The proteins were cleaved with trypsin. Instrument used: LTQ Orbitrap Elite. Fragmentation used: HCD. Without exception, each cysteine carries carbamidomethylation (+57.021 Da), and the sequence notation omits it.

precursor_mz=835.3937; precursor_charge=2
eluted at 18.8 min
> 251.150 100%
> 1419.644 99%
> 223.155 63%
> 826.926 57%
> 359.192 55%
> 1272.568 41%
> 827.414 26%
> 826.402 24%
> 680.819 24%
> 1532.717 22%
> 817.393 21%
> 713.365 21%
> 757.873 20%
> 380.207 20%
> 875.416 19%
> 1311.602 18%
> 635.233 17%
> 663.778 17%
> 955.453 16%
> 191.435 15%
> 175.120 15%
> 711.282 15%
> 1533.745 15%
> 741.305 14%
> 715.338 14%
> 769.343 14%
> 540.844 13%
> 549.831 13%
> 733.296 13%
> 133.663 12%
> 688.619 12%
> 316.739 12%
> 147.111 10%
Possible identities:
* HLFTSESVSEGHPDK - almost certain
Modifications: none; Chemical formula: C72H108N20O26; Calculated monoisotopic mass: 1668.7744 Da; Explained intensity: 60%; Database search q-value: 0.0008; Measured neutral mass: 1668.773 Da; Order not fixed by the main ion series: T4-E6, S7-V8, S9-H12, P13-D14
Assigned peaks: y_1 at 147.11, y_3 at 359.19, y_7 at 769.34, y_9 at 955.45, y_12 at 1272.57, y_13 at 1419.64, y_14 at 1532.72, b_2 at 251.15, b_6 at 715.34, b_12 at 1311.60, y_14-H2O^2+ at 757.87, b_3-H2O at 380.21, a_2 at 223.16, precursor-H2O^2+ at 826.40